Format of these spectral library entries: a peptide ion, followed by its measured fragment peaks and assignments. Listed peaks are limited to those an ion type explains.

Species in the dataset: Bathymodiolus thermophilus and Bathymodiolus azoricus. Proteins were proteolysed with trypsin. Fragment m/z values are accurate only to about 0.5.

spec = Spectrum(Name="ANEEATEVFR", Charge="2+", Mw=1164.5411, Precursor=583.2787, ms2={175.2: (48, "y1"), 186.2: (44, "b2"), 315.3: (61, "b3"), 322.3: (182, "y2"), 421.3: (187, "y3"), 427.2: (80, "b4-NH3"), 444.3: (107, "b4"), 445.2: (44, "b4 isotope"), 515.2: (228, "b5"), 516.2: (47, "b5 isotope"), 550.5: (168, "y4"), 574.2: (1000, "prec-H2O++"), 598.2: (49, "b6-H2O"), 599.3: (64, "b6-NH3"), 616.4: (45, "b6"), 651.4: (356, "y5"), 722.4: (372, "y6"), 723.3: (71, "y6 isotope"), 745.4: (106, "b7"), 827.4: (62, "b8-NH3"), 851.5: (186, "y7"), 852.5: (78, "y7 isotope"), 962.5: (60, "y8-H2O"), 980.5: (139, "y8")})
Certainty: very high

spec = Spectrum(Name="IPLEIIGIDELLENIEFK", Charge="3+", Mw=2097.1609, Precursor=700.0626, ms2={294.2: (283, "y2"), 405.3: (91, "y3-H2O"), 423.3: (255, "y3"), 536.4: (69, "y4"), 547.4: (97, "b10++"), 566.4: (82, "b5"), 604.0: (342, "b11++"), 625.3: (74, "y10++"), 650.3: (321, "y5"), 651.4: (129, "y5 isotope"), 660.4: (652, "b12++"), 679.6: (155, "b6"), 682.2: (108, "y11++"), 725.1: (199, "b13++"), 762.4: (63, "y6-NH3"), 779.4: (907, "y6"), 780.4: (236, "y6 isotope"), 782.0: (163, "b14++"), 838.5: (798, "b15++"), 849.4: (287, "b8"), 850.5: (102, "b8 isotope"), 892.6: (485, "y7"), 893.6: (109, "y7 isotope"), 903.1: (1000, "b16++"), 964.7: (48, "b9"), 977.0: (321, "b17++"), 1093.5: (462, "b10"), 1094.5: (155, "b10 isotope"), 1206.6: (364, "b11"), 1207.6: (154, "b11 isotope"), 1448.9: (67, "b13")})
Certainty: very high

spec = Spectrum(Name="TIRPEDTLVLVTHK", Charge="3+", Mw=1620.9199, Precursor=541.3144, ms2={407.4: (195, "b7++"), 463.8: (368, "b8++"), 484.3: (773, "y4"), 485.5: (153, "y4 isotope"), 513.3: (812, "y9++ or b9++"), 569.8: (122, "b10++"), 597.5: (1000, "y5"), 598.4: (267, "y5 isotope"), 696.5: (633, "y6"), 697.7: (167, "y6 isotope"), 704.4: (155, "y12++"), 712.4: (182, "b6"), 738.6: (161, "b13++"), 813.4: (401, "b7"), 814.6: (134, "b7 isotope"), 926.5: (446, "b8"), 927.5: (252, "b8 isotope")})
Certainty: very high

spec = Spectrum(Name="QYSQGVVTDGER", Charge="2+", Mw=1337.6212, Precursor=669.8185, ms2={476.4: (35, "y4"), 547.3: (54, "b5-NH3"), 577.3: (138, "y5"), 578.5: (16, "y5 isotope"), 646.3: (90, "b6-NH3"), 647.3: (16, "b6-NH3 isotope"), 660.9: (1000, "prec-H2O++"), 676.4: (36, "y6"), 745.3: (58, "b7-NH3"), 832.4: (82, "y8"), 833.4: (13, "y8 isotope"), 1047.5: (63, "y10")})
Certainty: very high